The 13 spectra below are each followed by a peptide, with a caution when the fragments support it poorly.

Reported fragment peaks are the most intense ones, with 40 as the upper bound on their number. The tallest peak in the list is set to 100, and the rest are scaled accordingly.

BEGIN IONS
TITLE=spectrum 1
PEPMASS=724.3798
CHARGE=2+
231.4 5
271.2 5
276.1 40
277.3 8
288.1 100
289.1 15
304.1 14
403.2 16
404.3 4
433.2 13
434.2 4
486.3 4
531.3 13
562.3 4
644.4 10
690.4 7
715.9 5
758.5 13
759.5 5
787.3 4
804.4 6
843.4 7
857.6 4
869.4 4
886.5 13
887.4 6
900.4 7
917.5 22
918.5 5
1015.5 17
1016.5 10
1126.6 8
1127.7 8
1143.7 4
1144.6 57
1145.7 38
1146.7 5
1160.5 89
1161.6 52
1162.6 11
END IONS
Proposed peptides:
  [+57.0215]-FVEEQNLKDLR | 0.70
Peak annotations:
y2 288.1
y3 403.2
y4 531.3
y5 644.4
y6 758.5
y7 886.5
y8 1015.5
y9 1144.6
b2 304.1
b3 433.2
b4 562.3
b5 690.4
b6 804.4
b7 917.5
b9 1160.5
y2-NH3 271.2
y7-NH3 869.4
y9-H2O 1126.6
b6-NH3 787.3
b7-NH3 900.4
a2 276.1
y3 iso1 404.3
b3 iso1 434.2
y6 iso1 759.5
y7 iso1 887.4
b7 iso1 918.5
y8 iso1 1016.5
y9 iso1 1145.7
b9 iso1 1161.6

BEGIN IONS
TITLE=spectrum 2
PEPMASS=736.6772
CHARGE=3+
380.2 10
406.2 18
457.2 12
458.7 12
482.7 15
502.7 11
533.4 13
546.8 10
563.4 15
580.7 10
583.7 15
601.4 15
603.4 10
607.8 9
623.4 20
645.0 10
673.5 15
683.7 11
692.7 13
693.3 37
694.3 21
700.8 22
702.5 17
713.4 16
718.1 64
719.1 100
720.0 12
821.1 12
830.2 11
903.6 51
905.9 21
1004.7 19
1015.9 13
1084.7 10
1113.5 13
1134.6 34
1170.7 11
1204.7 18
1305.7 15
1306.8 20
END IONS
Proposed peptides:
  [+57.0215]-KC[+57.0215]QEKC[+57.0215]LAETPLC[+57.0215]GATER | 0.40
Peak annotations:
y5 533.4
y6 693.3
y8 903.6
b4 603.4
b10 1305.7
b3-NH3 457.2
y9^2+ or b7^2+ 502.7
y9 or b7 1004.7
y11 or b9 1204.7
y6 iso1 694.3

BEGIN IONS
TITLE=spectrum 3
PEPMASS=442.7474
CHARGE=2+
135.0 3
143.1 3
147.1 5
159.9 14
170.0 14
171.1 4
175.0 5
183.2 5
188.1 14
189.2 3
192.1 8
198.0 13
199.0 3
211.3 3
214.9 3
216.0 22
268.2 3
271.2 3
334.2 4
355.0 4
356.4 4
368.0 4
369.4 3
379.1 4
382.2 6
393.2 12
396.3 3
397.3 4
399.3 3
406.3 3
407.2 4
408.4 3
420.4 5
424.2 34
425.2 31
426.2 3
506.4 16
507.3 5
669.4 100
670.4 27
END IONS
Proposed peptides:
  [+57.0215]-SAYLFVK | 0.40
Peak annotations:
y1 147.1
y3 393.2
y4 506.4
y5 669.4
b2 216.0
b3 379.1
b2-H2O 198.0
a2 188.1
y4 iso1 507.3
y5 iso1 670.4

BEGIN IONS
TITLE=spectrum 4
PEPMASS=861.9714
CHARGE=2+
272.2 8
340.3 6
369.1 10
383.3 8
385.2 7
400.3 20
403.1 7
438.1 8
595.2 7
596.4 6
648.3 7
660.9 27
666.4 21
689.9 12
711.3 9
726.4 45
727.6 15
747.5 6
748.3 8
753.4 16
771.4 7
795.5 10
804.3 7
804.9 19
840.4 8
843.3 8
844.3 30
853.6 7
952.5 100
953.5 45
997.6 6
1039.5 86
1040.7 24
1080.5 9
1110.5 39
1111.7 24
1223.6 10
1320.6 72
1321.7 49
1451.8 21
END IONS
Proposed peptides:
  N[+0.9840]SVTPLASPEPTKKPR | 0.90
Calculated monoisotopic mass: 1721.9312 Da
Peak annotations:
y2 272.2
y3 400.3
y6 726.4
y8 952.5
y9 1039.5
y10 1110.5
y11 1223.6
y12 1320.6
y12^2+ 660.9
y13^2+ 711.3
y15^2+ 804.9
b4 403.1
b8 771.4
b10 997.6
b14 1451.8
y3-NH3 383.3
y15-H2O^2+ 795.5
b4-H2O 385.2
b6-H2O 595.2
b7-H2O 666.4
b8-H2O 753.4
a9 840.4
y6 iso1 727.6
y8 iso1 953.5
y9 iso1 1040.7
y10 iso1 1111.7
y12 iso1 1321.7

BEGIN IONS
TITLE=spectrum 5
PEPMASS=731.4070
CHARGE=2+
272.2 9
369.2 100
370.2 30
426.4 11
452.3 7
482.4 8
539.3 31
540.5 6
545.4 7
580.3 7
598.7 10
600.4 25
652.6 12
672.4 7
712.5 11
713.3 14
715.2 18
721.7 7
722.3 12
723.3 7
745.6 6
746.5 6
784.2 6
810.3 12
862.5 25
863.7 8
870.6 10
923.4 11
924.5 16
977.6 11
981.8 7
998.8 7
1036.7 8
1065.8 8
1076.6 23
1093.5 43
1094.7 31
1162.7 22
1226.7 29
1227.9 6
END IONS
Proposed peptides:
  [+57.0215]-LEGQDPLLGLPPR | 0.75
Peak annotations:
y3 369.2
y4 482.4
y5 539.3
y6 652.6
y8 862.5
y9 977.6
y11 1162.7
b5 600.4
b7 810.3
b8 923.4
b10 1093.5
b10-NH3 1076.6
y2 or a2 272.2
precursor-H2O^2+ 722.3
y3 iso1 370.2
y5 iso1 540.5
y8 iso1 863.7

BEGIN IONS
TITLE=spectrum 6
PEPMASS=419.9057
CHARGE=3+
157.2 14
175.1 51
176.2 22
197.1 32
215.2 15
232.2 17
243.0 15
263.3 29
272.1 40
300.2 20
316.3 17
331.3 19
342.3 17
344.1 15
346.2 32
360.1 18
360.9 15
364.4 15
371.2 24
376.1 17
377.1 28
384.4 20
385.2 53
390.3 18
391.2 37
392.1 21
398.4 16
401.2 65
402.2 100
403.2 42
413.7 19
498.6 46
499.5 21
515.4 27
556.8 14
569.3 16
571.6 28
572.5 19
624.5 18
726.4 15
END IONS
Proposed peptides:
  [+57.0215]-ELRDTALARR | 0.30
Peak annotations:
y1 175.1
y2 331.3
y3 402.2
y4 515.4
y6^2+ 344.1
b2 300.2
y3-NH3 385.2
y5-NH3 569.3
a2 272.1

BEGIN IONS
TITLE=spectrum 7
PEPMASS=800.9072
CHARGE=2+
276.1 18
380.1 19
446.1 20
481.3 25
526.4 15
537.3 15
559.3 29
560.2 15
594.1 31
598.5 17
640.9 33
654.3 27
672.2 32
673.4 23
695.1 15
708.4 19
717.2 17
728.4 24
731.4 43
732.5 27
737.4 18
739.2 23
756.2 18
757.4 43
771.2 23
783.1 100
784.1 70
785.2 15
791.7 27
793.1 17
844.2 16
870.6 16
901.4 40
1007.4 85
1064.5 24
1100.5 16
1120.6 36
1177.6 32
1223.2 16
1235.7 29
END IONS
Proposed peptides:
  [+57.0215]-ANHTIYINNLNEK | 0.60
  ANH[+57.0215]TIYINNLNEK | 0.05
Too few site-determining ions to place the modification firmly.
Peak annotations for the leading candidate:
y2 276.1
y6 731.4
y8 1007.4
y9 1120.6
b3 380.1
b4 481.3
b5 594.1
b6 757.4
b7 870.6
precursor-H2O^2+ 791.7

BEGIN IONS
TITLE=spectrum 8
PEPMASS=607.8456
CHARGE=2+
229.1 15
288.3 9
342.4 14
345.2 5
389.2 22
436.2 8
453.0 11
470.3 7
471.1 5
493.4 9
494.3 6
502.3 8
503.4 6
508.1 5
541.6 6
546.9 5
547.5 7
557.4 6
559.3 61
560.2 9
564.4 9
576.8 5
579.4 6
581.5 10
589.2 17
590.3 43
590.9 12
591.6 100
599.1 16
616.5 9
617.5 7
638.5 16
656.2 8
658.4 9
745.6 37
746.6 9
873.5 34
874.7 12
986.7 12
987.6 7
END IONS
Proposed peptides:
  [+57.0215]-GNLQSVGLTLR | 0.55
Peak annotations:
y2 288.3
y3 389.2
y4 502.3
y5 559.3
y6 658.4
y7 745.6
y8 873.5
y9 986.7
b2 229.1
b3 342.4
b4 470.3
b5 557.4
b6 656.2
precursor-H2O^2+ 599.1
y5 iso1 560.2
y7 iso1 746.6
y9 iso1 987.6

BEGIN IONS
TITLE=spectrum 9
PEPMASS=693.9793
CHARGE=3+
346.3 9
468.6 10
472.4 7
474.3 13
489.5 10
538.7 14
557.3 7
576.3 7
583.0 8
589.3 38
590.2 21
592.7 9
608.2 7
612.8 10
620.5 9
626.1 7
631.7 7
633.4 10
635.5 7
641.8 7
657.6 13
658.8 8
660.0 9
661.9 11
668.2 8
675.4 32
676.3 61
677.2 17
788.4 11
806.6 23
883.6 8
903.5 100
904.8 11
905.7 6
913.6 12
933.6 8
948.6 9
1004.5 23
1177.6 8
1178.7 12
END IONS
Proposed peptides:
  [+57.0215]-C[+57.0215]QEKC[+57.0215]LAETPLC[+57.0215]GATER | 0.40
Peak annotations:
y7 806.6
y8 903.5
y9 1004.5
b2 346.3
b7^2+ 474.3
b8^2+ 538.7
b9 1177.6
b9^2+ 589.3
y6-H2O 675.4
y6-NH3 676.3
y7-H2O 788.4
y6-NH3 iso1 677.2

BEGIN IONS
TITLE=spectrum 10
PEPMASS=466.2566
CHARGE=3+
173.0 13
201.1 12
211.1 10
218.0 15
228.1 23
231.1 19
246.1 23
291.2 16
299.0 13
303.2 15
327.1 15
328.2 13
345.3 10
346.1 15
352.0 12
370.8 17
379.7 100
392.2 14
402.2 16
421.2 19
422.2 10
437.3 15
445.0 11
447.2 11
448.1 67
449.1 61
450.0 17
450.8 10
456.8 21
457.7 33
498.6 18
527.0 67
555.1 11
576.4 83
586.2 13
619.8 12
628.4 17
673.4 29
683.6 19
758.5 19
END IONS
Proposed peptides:
  [+57.0215]-TSVGPSKPVSQPR | 0.85
Calculated monoisotopic mass: 1395.7470 Da; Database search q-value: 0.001
Peak annotations:
y6 683.6
y9^2+ 498.6
y10^2+ 527.0
y11^2+ 576.4
y12^2+ 619.8
b2 246.1
b3 345.3
b4 402.2
b2-H2O 228.1
b6 or y5 586.2

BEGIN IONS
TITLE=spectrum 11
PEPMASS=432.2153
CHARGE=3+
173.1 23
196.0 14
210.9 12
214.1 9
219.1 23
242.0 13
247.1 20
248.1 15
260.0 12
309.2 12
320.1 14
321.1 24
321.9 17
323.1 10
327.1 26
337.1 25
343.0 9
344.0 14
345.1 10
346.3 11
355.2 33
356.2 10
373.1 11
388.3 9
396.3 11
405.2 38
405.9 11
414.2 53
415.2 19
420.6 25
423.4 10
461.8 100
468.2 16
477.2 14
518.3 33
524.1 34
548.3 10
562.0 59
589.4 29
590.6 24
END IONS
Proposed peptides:
  N[+0.9840]GSLIC[+57.0215]TASKDK | 0.98
Calculated monoisotopic mass: 1293.6235 Da
Peak annotations:
y4 477.2
y5 548.3
y7^2+ 405.2
y8^2+ 461.8
y9^2+ 518.3
y10^2+ 562.0
b2 173.1
b3 260.0
b4 373.1
b4-H2O 355.2
b5-H2O 468.2
b4-H2O iso1 356.2

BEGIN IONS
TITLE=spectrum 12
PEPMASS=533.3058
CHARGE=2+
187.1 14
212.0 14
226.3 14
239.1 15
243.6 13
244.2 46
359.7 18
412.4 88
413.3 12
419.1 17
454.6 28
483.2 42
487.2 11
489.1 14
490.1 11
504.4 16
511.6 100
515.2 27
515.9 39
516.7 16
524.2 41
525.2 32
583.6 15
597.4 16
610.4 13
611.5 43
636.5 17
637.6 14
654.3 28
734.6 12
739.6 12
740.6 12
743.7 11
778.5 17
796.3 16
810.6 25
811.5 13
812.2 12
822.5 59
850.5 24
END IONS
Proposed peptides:
  [+57.0215]-TPAQKAPAPK | 0.80
Peak annotations:
y2 244.2
y4 412.4
y5 483.2
y6 611.5
y7 739.6
y8 810.6
y9^2+ 454.6
b6 654.3
b8 822.5
y2-H2O 226.3
b6-H2O 636.5
precursor-H2O^2+ 524.2
y4 iso1 413.3
y8 iso1 811.5

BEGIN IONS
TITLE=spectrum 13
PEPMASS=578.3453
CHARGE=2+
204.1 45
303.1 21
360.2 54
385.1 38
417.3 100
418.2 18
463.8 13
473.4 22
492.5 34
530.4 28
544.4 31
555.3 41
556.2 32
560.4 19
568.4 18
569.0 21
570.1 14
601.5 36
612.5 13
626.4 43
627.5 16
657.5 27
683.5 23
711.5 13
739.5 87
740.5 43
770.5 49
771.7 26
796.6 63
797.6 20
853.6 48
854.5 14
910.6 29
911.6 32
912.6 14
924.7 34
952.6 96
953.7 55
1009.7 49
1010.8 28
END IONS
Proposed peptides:
  [+57.0215]-GDRLIAIGGVK | 0.55
Peak annotations:
y3 303.1
y4 360.2
y5 473.4
y6 544.4
y7 657.5
y8 770.5
y9^2+ 463.8
b5 612.5
b6 683.5
b7 796.6
b8 853.6
b9 910.6
b10 1009.7
y8 iso1 771.7
b7 iso1 797.6
b8 iso1 854.5
b10 iso1 1010.8

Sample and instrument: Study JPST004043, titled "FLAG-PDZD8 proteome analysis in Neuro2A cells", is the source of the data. The sample was taken from Mus musculus. Anti-FLAG immunopurification from whole cell extracts, SDS-PAGE with silver staining, shotgun LC-MS/MS on an LTQ Orbitrap. Enzyme: trypsin. Spectra were acquired on LTQ Orbitrap. Fragment tolerance: 0.5 m/z.